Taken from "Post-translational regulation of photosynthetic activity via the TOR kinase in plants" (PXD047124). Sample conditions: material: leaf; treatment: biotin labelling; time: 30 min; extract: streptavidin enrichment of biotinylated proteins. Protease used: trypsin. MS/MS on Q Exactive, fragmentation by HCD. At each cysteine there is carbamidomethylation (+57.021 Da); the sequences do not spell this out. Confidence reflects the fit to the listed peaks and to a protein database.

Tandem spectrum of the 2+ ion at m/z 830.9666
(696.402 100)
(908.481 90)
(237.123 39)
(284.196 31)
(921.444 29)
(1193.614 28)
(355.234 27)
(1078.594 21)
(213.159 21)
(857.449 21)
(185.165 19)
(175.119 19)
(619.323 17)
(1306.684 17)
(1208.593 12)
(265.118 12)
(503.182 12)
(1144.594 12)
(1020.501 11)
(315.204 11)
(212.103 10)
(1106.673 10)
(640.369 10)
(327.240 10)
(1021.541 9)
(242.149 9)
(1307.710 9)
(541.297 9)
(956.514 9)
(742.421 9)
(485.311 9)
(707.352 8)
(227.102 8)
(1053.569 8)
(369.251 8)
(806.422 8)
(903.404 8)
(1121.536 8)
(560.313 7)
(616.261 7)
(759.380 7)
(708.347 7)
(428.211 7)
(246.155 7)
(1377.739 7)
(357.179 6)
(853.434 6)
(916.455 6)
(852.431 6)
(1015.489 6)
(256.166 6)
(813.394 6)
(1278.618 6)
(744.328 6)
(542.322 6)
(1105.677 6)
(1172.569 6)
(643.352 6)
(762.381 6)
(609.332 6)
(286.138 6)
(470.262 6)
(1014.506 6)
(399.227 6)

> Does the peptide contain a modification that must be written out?
No, there is none to report.

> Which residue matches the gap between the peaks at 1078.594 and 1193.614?
For a gap of 115.020, the match is aspartate (D), with residue mass 115.027.

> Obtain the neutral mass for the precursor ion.
The value is 1659.919 Da, the product of (m/z − 1.00728) and 2.

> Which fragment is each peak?
y4 (485.311) | y5 +G (542.322) | y7 +PG (696.402) | y9 +PD (908.481) | y11 +GL (1078.594) | y12 +D (1193.614) | y13 +I (1306.684) | y14 +A (1377.739) | b2 +LV (213.159) | b3 +A (284.196) | b4 +A (355.234) | b7 +IDG (640.369) | a2 (185.165) | a4 (327.240) | PGG internal (212.103) | QL internal (242.149) | AAI internal (256.166) | IDG internal (286.138) | AIDG internal (357.179)

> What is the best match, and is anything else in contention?
LVAAIDGLPDPGGPQLK
Match probability: 0.99

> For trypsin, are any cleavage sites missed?
No missed cleavages.